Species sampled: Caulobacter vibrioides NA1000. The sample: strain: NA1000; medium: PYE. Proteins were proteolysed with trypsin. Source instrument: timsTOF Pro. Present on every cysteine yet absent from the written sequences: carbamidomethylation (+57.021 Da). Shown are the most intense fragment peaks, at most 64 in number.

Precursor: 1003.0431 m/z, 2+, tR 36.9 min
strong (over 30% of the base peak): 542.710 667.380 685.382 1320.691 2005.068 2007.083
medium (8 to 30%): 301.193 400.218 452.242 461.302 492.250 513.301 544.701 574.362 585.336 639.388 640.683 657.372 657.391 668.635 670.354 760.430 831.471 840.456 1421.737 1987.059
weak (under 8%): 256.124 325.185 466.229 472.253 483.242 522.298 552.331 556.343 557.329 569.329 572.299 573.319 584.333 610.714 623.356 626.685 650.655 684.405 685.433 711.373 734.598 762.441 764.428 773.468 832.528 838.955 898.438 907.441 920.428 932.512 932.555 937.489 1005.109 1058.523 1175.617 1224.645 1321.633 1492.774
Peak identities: 301.193 (a3), 400.218 (int. QSLA), 513.301 (b5), 556.343 (a6), 584.333 (b6), 585.336 (y5-NH3), 657.391 (a7), 667.380 (b7-H2O), 685.382 (b7), 711.373 (y14^2+), 760.430 (y7), 764.428 (b8-H2O), 831.471 (y8), 838.955 (y17^2+), 932.512 (y9), 937.489 (y19-H2O^2+), 1320.691 (y13), 1421.737 (y14), 1492.774 (y15), 2005.068 (precursor)
Possible identities: {"LQSLAATPGAYTAASTVNLR": "90%"}
Modifications: none
Elemental formula: C87H145N25O29
Theoretical neutral mass: 2004.0640 Da
Mass error: +3.8 ppm
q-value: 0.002
From protein: 17 kDa surface antigen (CCNA_00359, A0A0H3C5P3)
Location: 154-173
Protein's organism: Caulobacter vibrioides
Neutral mass: 2004.072 Da
Specificity: one end was not made by the enzyme
Residues the ladder does not order: L1-S3, L4-A5, P8-Y11, A14-R20